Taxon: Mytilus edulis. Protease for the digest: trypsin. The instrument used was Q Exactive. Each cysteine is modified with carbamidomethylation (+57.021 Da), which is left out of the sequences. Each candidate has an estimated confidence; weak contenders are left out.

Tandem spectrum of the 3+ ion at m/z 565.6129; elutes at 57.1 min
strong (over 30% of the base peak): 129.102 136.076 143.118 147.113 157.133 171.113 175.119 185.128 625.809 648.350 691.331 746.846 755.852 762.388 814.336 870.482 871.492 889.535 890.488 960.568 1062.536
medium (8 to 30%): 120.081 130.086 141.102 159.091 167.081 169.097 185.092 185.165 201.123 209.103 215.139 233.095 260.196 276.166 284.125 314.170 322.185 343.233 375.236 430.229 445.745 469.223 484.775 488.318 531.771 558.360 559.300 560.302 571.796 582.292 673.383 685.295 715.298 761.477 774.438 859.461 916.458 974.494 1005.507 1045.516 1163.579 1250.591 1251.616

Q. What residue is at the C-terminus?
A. Arginine (R)

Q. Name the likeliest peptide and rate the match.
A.
- ALEMSTGDKNCLVTR, 99%

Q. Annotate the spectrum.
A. a(2) = 157.133 | y(6) = 762.388 | y(11) 2+ = 625.809 | y(9) = 1062.536 | b(2) = 185.128 | y(7) = 890.488 | y(12) 2+ = 691.331 | y(1) = 175.119 | y(5) = 648.350 | y(13) 2+ = 755.852 | y(13)-H2O 2+ = 746.846 | y(10) 2+ = 582.292 | y(3) = 375.236 | internal VT = 201.123 | y(9)-NH3 = 1045.516 | y(9) 2+ = 531.771 | y(2) = 276.166 | y(10) = 1163.579 | y(4) = 488.318 | y(7) 2+ = 445.745 | b(3) = 314.170 | y(8) = 1005.507
Likely also present: AVAGATSTLVLK, charge 2, m/z 565.84; its peaks: y(1) = 147.113 | b(2) = 171.113 | y(2) = 260.196 | y(7) = 761.477 | b(10) = 871.492 | y(9) = 889.535 | y(10) = 960.568